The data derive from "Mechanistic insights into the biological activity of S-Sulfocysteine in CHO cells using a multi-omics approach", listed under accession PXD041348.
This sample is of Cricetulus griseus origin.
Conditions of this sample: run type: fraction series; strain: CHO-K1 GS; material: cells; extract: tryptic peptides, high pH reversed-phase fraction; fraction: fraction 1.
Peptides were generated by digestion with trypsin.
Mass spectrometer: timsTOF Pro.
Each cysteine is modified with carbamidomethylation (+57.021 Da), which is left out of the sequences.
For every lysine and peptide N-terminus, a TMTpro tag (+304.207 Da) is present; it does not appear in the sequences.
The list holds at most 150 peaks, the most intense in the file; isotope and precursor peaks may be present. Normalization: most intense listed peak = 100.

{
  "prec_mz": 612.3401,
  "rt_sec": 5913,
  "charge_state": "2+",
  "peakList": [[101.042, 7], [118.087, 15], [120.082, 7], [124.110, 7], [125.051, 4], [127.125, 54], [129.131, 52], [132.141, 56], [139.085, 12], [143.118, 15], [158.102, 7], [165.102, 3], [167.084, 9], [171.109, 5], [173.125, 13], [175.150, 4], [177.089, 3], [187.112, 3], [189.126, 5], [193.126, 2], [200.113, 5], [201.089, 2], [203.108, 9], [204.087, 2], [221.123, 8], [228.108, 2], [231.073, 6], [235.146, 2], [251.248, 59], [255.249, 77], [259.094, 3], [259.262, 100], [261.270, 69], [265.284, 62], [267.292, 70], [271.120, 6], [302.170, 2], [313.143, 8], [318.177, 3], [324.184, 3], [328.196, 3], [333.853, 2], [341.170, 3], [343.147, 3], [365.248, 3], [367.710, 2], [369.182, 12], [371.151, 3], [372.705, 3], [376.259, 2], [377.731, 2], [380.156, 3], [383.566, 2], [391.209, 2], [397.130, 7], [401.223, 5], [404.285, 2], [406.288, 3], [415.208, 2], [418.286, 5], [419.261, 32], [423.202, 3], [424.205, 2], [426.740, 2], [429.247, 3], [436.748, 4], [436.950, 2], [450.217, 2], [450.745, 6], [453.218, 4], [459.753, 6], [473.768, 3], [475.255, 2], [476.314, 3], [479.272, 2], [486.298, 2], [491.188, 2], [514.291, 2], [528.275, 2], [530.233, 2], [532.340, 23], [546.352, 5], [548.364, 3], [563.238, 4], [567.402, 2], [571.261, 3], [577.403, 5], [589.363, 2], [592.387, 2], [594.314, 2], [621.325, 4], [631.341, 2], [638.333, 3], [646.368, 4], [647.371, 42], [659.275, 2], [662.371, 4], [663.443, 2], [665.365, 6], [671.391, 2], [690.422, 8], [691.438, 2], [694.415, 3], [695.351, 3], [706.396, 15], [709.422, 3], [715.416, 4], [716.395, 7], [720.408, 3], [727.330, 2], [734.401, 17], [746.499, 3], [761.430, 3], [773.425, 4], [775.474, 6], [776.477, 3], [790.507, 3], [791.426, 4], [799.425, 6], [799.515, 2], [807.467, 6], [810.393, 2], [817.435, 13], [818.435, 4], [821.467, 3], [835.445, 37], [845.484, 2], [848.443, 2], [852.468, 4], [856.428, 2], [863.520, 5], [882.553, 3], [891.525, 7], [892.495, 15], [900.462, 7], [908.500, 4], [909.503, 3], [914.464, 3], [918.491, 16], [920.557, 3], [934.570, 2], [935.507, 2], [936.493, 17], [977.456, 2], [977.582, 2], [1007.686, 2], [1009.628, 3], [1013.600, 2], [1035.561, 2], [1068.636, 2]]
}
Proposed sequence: NLDSTTVAV
Conf.: almost certain
Mods: only the fixed ones; Chemical formula: C46[13C]7H91N11[15N]2O19; Monoisotopic mass: 1222.6730 Da; Precursor mass error: -6.0 ppm; Matched intensity: 30%; Bonds covered: 8 of 8; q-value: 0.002; Protein: Cysteine and glycine-rich protein 1 (Csrp1, G3H3I9); Protein positions: 43-51; Species: Cricetulus griseus; Stretches of unproven order: none
Fragment matches:
mz,ion
132.141,tag reporter
127.125,tag reporter
129.131,tag reporter
647.371,b3
835.445,b5
419.261,b1
532.340,b2
936.493,b6
734.401,b4
918.491,b6-H2O
118.087,y1
817.435,b5-H2O
716.395,b4-H2O
189.126,y2
818.435,b5-H2O 13C
908.500,a6
909.503,a6 13C
1035.561,b7
302.170,internal-TTV